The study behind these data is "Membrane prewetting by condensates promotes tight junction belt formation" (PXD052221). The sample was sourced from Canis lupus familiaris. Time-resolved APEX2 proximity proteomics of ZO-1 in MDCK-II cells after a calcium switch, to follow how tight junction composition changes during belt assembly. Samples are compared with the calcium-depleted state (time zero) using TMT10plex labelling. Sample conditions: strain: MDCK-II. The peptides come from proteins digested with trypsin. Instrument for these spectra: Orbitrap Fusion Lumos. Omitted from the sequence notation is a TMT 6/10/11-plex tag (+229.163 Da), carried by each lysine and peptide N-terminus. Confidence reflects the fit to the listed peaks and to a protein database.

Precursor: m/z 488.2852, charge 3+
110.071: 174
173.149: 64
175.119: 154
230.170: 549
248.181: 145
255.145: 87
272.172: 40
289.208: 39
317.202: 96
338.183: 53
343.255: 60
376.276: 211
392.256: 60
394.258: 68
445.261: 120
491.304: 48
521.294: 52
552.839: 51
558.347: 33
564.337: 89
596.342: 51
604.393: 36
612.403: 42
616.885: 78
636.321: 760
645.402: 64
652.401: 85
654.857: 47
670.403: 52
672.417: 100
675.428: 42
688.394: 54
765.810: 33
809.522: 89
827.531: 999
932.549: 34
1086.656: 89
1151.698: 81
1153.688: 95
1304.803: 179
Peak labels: {"175.119": "y1", "272.172": "y2", "827.531": "y5", "317.202": "b1", "521.294": "b3", "636.321": "b4", "596.342": "b7++", "255.145": "y2-NH3", "612.403": "y3-NH3", "809.522": "y5-H2O", "289.208": "a1", "230.170": "intact tag"}
Peptide: SFGDPTKPR (98%)
Precursor mass error: -0.5 ppm
Bond coverage: 5 of 8
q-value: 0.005
Residues the ladder does not order: F2-G3, P5-K7